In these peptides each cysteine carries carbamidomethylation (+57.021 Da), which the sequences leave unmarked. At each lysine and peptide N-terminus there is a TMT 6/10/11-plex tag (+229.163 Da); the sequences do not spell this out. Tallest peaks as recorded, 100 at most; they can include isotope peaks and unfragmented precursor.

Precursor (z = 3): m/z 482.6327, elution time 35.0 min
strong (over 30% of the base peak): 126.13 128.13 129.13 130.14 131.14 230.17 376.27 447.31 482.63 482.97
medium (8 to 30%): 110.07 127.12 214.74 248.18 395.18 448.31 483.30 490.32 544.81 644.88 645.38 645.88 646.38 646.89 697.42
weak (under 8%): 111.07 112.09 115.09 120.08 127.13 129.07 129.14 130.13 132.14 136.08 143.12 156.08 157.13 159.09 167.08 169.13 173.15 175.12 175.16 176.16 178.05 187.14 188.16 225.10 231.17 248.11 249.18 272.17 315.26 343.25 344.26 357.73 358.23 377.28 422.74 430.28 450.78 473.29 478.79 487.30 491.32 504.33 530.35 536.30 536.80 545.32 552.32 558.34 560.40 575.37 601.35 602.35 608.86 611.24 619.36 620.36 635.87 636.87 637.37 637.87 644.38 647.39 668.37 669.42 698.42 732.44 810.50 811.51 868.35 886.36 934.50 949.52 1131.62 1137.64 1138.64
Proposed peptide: ISGARLENK
Confidence: firm
Modified residues: only the fixed ones; Chemical formula: C57[13C]8H114N16[15N]2O18; Calculated mass: 1444.8768 Da; Precursor mass error: -0.3 ppm; Observed mass: 1444.876 Da
What each peak is: {"376.27": "y1", "490.32": "y2", "619.36": "y3", "732.44": "y4", "552.32": "y8++", "343.25": "b1", "430.28": "b2", "487.30": "b3", "558.34": "b4", "357.73": "b5++", "478.79": "b7++", "473.29": "y2-NH3", "601.35": "y3-H2O", "697.42": "b5-NH3", "810.50": "b6-NH3", "315.26": "a1", "530.35": "a4", "482.63": "parent+++", "112.09": "imm. R-NH3", "230.17": "tag ion", "126.13": "reporter ion", "127.12": "reporter ion", "127.13": "reporter ion", "128.13": "reporter ion", "129.13": "reporter ion", "129.14": "reporter ion", "130.13": "reporter ion", "130.14": "reporter ion", "131.14": "reporter ion", "132.14": "reporter ion M+1", "231.17": "tag ion M+1", "344.26": "b1 M+1", "358.23": "b5++ M+1", "377.28": "y1 M+1", "482.97": "parent+++ M+1", "483.30": "parent+++ M+2", "491.32": "y2 M+1", "602.35": "y3-H2O M+1", "620.36": "y3 M+1", "698.42": "b5-NH3 M+1", "811.51": "b6-NH3 M+1"}

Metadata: enzyme=trypsin.